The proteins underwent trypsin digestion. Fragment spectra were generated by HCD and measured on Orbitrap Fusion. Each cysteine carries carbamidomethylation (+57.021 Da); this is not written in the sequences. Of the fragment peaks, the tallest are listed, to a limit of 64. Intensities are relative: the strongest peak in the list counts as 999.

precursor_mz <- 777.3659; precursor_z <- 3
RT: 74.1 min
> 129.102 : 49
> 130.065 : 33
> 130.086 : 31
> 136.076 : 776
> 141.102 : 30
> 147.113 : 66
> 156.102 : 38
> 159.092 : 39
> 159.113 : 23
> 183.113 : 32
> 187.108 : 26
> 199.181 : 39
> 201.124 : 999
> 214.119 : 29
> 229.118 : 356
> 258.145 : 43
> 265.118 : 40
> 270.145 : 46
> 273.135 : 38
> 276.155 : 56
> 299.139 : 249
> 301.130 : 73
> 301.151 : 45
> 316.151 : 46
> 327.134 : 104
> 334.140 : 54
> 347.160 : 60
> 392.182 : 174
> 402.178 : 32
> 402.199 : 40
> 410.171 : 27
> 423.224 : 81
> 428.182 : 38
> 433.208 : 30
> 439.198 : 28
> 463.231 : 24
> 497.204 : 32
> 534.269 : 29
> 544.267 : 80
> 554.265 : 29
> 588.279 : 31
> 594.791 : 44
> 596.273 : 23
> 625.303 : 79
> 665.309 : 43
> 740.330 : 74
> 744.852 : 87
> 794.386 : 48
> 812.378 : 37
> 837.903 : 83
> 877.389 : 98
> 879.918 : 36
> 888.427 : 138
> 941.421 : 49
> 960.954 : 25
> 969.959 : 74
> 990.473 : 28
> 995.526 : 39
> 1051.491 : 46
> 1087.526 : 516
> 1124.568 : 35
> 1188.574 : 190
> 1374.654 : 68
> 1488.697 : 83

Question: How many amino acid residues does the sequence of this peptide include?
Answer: It has 19 residues.

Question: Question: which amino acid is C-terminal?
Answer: Lysine, written K.

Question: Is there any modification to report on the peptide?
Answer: Negative.

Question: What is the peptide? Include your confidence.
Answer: DIYYTSVNWTPLHDAMFEK, probability 0.99

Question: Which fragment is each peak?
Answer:
y(1) 147.113
y(2) 276.155
y(3) 423.224
y(4) 554.265
y(5) 625.303
y(6) 740.330
y(7) 877.389
y(7)^2 439.198
y(8) 990.473
y(9) 1087.526
y(9)^2 544.267
y(10) 1188.574
y(10)^2 594.791
y(11) 1374.654
y(12) 1488.697
y(12)^2 744.852
y(13)^2 794.386
y(14)^2 837.903
y(15)^2 888.427
y(16)^2 969.959
y(17)^2 1051.491
b(2) 229.118
b(3) 392.182
y(1)-H2O 129.102
y(1)-NH3 130.086
y(2)-H2O 258.145
y(16)-H2O^2 960.954
b(15)-H2O^2 879.918
a(2) 201.124
internal SV-CO 159.113
internal SV 187.108
internal VN 214.119
internal YT 265.118
internal NW-CO 273.135
internal YY-CO 299.139
internal NW 301.130
internal SVN 301.151
internal YY 327.134
internal NWT 402.178
internal TSVN 402.199
internal YYT-H2O 410.171
internal YYT 428.182
internal PLHD 463.231
internal PLHDA 534.269
internal PLHDAM 665.309
Imm-Y 136.076
Imm-W 159.092

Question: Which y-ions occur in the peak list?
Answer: y1, y2, y3, y4, y5, y6, y7, y8, y9, y10, y11, y12, y13, y14, y15, y16 and y17.

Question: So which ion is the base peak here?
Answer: Ion a(2) is the peak at m/z 201.124: the first 2 residues (DI), charge 1+, minus CO.

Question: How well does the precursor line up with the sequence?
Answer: Since the calculated m/z is 777.3648, the error works out to +1.4 ppm.

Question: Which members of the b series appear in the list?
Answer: b2 and b3.